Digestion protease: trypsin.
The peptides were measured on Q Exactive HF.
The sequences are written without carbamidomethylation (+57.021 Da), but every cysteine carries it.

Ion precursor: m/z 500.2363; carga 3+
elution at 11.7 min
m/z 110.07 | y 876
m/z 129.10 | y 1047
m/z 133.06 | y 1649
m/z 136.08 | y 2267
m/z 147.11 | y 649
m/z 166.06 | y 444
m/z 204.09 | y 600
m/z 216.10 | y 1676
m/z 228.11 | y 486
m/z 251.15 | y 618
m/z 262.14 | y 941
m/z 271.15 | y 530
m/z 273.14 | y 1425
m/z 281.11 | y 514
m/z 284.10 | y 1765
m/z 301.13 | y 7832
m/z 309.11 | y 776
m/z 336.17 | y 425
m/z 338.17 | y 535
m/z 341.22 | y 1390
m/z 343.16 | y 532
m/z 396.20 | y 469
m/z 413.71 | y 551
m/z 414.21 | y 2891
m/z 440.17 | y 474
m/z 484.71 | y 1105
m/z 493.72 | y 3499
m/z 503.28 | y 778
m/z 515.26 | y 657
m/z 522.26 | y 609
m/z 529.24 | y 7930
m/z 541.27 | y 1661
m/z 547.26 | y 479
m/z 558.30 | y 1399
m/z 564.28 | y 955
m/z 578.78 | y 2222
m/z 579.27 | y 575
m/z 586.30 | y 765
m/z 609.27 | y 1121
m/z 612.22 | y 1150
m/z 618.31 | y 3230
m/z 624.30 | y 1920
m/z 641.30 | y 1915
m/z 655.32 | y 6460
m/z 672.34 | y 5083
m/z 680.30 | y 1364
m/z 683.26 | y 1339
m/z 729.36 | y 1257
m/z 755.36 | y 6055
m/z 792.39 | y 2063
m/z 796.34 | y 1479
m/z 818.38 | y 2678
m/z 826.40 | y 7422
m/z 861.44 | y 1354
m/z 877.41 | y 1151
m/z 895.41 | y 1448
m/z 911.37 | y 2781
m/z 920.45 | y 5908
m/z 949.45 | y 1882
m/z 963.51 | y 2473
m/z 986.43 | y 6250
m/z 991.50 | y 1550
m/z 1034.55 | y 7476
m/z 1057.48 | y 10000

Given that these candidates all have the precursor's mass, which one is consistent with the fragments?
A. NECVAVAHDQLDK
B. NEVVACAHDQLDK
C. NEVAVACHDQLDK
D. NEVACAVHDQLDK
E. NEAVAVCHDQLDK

Option B, NEVVACAHDQLDK.

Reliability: very high, 99%
Peak identities:
- immonium H, 110.07
- y1-H2O, 129.10
- y1, 147.11
- a2, 216.10
- y2, 262.14
- b3, 343.16
- y7 2+, 413.71
- y8-H2O 2+, 484.71
- y8 2+, 493.72
- y4, 503.28
- y9 2+, 529.24
- y10 2+, 578.78
- y5, 618.31
- y6, 755.36
- y7, 826.40
- y8, 986.43
- y9, 1057.48